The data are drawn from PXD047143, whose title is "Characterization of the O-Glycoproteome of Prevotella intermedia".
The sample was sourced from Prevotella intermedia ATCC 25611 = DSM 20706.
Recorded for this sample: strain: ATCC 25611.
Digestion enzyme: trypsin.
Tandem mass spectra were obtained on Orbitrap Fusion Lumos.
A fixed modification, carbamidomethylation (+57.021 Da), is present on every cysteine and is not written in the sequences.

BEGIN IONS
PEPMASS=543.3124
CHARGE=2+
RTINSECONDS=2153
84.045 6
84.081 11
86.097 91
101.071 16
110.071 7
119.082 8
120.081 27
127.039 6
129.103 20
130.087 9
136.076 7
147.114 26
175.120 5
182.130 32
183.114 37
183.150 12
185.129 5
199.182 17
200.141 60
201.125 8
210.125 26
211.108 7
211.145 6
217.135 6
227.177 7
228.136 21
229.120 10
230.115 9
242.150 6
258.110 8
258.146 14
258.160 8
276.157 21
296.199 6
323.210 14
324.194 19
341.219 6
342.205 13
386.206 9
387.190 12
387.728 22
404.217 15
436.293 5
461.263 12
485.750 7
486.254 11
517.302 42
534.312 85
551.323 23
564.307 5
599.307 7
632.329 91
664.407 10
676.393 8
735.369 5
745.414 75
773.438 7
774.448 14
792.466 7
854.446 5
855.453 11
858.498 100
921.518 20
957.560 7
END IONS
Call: QVLLDIQEK (confidence 99%)
Chemical formula: C48H84N12O16; Error: -2.4 ppm; Intensity explained: 77%; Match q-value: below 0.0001; Source protein: DNA mismatch repair protein MutS (mutS, A0AAD1BGT8); Protein positions: 495-503; Species: Prevotella intermedia; Stretches of unproven order: none
Peaks accounted for: 147.114 [y1] | 276.157 [y2] | 404.217 [y3] | 517.302 [y4] | 632.329 [y5] | 745.414 [y6] | 858.498 [y7] | 957.560 [y8] | 228.136 [b2] | 341.219 [b3] | 129.103 [y1-H2O] | 130.087 [y1-NH3] | 258.146 [y2-H2O] | 386.206 [y3-H2O] | 387.190 [y3-NH3] | 210.125 [b2-H2O] | 211.108 [b2-NH3] | 323.210 [b3-H2O] | 324.194 [b3-NH3] | 436.293 [b4-H2O] | 551.323 [b5-H2O] | 664.407 [b6-H2O] | 792.466 [b7-H2O] | 921.518 [b8-H2O] | 101.071 [a1] | 200.141 [a2] | 534.312 [precursor-H2O^2] | 199.182 [int. LL-CO] | 201.125 [int. LD-CO] | 227.177 [int. LL] | 229.120 [int. LD] | 230.115 [int. QE-CO] | 242.150 [int. IQ] | 258.110 [int. QE] | 342.205 [int. LLD] | 84.045 [Imm-E-H2O] | 84.081 [Imm-K-NH3] | 86.097 [Imm-L/I]